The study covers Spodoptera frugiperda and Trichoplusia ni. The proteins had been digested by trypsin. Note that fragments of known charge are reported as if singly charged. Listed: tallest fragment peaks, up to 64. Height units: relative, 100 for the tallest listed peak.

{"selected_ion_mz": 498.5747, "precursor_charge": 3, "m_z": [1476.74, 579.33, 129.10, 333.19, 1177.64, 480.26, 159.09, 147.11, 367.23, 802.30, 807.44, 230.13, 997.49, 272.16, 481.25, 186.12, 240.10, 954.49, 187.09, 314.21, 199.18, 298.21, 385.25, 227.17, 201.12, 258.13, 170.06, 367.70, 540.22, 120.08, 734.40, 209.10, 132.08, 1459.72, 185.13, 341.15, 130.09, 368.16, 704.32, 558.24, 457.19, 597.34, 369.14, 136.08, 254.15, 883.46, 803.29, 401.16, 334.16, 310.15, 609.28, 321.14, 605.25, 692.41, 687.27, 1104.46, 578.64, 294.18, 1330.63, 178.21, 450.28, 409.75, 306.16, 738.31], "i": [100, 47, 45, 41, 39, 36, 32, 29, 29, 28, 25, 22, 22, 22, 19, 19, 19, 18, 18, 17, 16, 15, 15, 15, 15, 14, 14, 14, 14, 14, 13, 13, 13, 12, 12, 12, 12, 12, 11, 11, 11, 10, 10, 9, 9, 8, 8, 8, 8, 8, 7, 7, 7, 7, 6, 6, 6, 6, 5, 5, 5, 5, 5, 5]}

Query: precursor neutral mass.
1492.702 Da; that is (m/z − 1.00728) times 3.

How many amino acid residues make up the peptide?
Residue count: 12.

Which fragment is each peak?
mz,ion
147.11,y1 +K
333.19,y2 +W
480.26,y3 +F
579.33,y4 +V
692.41,y5 +I
807.44,y6 +D
209.10,b2 +AH
310.15,b3 +T
457.19,b4 +M(ox)
558.24,b5 +T
687.27,b6 +E
802.30,b7 +D
129.10,y1-18
130.09,y1-17
540.22,b5-18
738.31,b7-64
120.08,imm F
159.09,imm W

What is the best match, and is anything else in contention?
#1 AHTM(ox)TEDIVFWK 0.99

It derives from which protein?
Clathrin heavy chain (LOC118274453, A0A9R0EXF0, Spodoptera frugiperda), residues 108 to 119; it is shared, with other genes numbering 2.

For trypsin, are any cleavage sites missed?
No, none.

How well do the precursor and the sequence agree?
By calculation the m/z is 498.5746, which means an error of +0.1 ppm.

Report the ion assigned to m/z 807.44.
m/z 807.44 = y6; the last 6 residues (DIVFWK), charge 1+.